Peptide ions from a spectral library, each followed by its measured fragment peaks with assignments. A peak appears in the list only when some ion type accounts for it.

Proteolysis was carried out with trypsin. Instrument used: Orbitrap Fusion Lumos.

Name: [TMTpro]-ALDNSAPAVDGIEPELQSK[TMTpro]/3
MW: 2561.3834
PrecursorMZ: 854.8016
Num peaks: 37
169.096 13 internal AP
199.107 8 internal EP-CO
227.102 21 internal EP
242.150 4 internal LQ
268.165 14 internal PAV
286.139 4 internal AVD
305.215 4 intact tag
340.186 11 internal IEP
376.251 8 b1
383.192 15 internal PAVD
440.212 11 internal PAVDG
451.320 30 y1
468.244 6 internal PELQ
489.336 8 b2
503.297 27 y6++
538.352 52 y2
604.359 15 b3
648.400 5 y3-H2O
649.383 10 y3-NH3
666.411 29 y3
718.404 14 b4
779.492 16 y4
787.421 14 b5-H2O
805.437 25 b5
848.477 17 a6
858.461 20 b6-H2O
876.472 100 b6
908.540 5 y5
1005.589 63 y6
1044.571 15 b8
1134.634 11 y7
1143.635 7 b9
1315.683 7 b11
1401.771 4 y10-H2O
1419.747 5 y10
1557.797 4 b13
1558.803 5 b13 iso1
Confidence: confident

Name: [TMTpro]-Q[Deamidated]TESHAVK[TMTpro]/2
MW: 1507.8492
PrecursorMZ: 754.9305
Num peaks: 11
434.258 50 b1
451.321 96 y1
550.389 73 y2
621.429 71 y3
664.351 30 b3
758.489 36 y4
845.516 63 y5
888.438 73 b5
959.478 100 b6
1058.543 81 b7
1075.602 33 y7
Confidence: confident

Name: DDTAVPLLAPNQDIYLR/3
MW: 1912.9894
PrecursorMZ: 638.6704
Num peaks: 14
231.060 18 b2
314.097 46 b3-H2O
332.108 23 b3
385.135 41 b4-H2O
403.145 23 b4
502.214 20 b5
509.766 22 y8++
564.348 35 y4
807.431 23 y6
921.478 29 y7
1001.508 17 y8-NH3
1018.529 100 y8
1089.567 33 y9
1202.644 27 y10
Confidence: confident

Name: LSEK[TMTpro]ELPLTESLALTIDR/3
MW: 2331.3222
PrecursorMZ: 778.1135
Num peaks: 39
175.119 14 y1
183.149 18 internal LP-CO
197.128 4 internal LT-H2O
201.123 7 b2
211.144 9 internal LP
215.139 6 internal LT
217.082 7 internal SE
243.133 5 internal EL
294.181 6 internal PLT-H2O
305.214 10 intact tag
312.154 8 b3-H2O
312.191 8 internal PLT
381.737 9 b4++
437.254 6 b5-H2O++
446.258 7 b5++
504.277 9 y4
528.264 4 internal PLTES
544.339 5 internal EK[TMTpro]-H2O
562.351 31 internal EK[TMTpro]
617.360 9 y5
649.383 19 b9-H2O++
655.865 4 y12-H2O++
675.437 10 internal K[TMTpro]EL
688.396 24 y6
691.390 12 internal EK[TMTpro]E
762.468 12 b4
801.481 9 y7
863.514 6 a5
873.498 4 b5-H2O
888.510 28 y8
891.508 41 b5
976.599 8 a6
1004.592 23 b6
1017.555 22 y9
1118.602 44 y10
1231.681 11 y11
1310.726 6 y12-H2O
1311.726 6 y12-H2O iso1
1328.739 100 y12
Confidence: confident